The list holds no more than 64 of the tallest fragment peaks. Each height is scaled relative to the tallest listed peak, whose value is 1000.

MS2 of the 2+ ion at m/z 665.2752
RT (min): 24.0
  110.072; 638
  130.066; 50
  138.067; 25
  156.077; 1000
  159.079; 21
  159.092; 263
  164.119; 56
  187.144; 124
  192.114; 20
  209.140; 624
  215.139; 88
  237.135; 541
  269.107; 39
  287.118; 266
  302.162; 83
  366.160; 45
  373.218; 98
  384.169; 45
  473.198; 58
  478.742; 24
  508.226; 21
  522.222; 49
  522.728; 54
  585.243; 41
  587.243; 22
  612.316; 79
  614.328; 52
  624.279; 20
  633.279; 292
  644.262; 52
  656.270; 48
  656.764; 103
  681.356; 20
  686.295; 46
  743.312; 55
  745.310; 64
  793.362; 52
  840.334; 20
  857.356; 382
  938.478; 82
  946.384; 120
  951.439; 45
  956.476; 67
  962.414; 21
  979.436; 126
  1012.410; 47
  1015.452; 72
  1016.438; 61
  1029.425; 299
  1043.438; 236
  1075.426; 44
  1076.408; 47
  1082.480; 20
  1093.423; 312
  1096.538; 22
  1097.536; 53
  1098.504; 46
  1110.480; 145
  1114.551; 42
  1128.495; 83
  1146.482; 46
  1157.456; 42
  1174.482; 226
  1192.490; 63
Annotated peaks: 110.072 (imm. H), 138.067 (y1-H2O), 156.077 (y1), 159.079 (internal TG), 159.092 (imm. W), 209.140 (a2), 237.135 (b2), 269.107 (y2-H2O), 287.118 (y2), 366.160 (b3-H2O), 384.169 (b3), 473.198 (y3), 522.222 (b9++), 522.728 (b9++ isotope), 585.243 (b5), 587.243 (y4), 633.279 (p-CH4SO++), 644.262 (y5), 656.270 (p-H2O++), 656.764 (p-NH3++), 686.295 (b6), 743.312 (b7), 745.310 (y6), 793.362 (b8-CH4SO), 840.334 (b8-NH3), 857.356 (b8), 946.384 (y8), 979.436 (b9-CH4SO), 1029.425 (y9-CH4SO), 1043.438 (b9), 1093.423 (y9), 1110.480 (b10-CH4SO), 1128.495 (y10-CH4SO), 1146.482 (a10), 1157.456 (b10-NH3), 1174.482 (b10), 1192.490 (y10)
Plausible peptides:
* HVM(+15.99)SNTGNWMH 0.99
Modified residues: oxidation on M3
Monoisotopic mass: 1328.5390 Da
Precursor mass error: -2.4 ppm
Protein match: Nucleoporin NUP35 (NUP35, Q8NFH5)
Protein's organism: Homo sapiens

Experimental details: The sample was obtained from Homo sapiens. Dissociation method: HCD.